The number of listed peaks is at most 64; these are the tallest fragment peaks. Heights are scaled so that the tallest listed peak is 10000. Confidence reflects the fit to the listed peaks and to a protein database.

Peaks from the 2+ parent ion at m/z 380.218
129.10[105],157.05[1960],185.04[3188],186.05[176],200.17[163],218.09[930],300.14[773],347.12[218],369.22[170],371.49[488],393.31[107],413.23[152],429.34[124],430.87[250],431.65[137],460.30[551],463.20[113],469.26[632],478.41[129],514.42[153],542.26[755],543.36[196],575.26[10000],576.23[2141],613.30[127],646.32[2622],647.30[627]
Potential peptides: {"LADLEAK": "99%"}
PTMs: none | Formula: C33H58N8O12 | Calculated mass: 758.4174 Da | Explained intensity: 90% | Observed mass: 758.421 Da
Peak assignments: 218.09 y2, 347.12 y3, 460.30 y4, 575.26 y5, 646.32 y6, 185.04 b2, 300.14 b3, 413.23 b4, 542.26 b5, 613.30 b6, 157.05 a2, 543.36 b5 iso1, 576.23 y5 iso1, 647.30 y6 iso1

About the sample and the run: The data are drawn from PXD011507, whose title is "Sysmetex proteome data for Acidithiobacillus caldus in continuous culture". Organism of origin: Acidithiobacillus caldus. Experimental condition: strain: DSM 8584; genome: GCF_000175575.2; setting: axenic continuous culture, 38 °C; medium: Mackintosh basal salt medium with 5 mM potassium tetrathionate, pH 2.0. Peptides were produced with trypsin as the protease. MS instrument: LTQ Orbitrap Elite | fragmentation: CID. The fragment scans are low resolution (about ±0.5 m/z).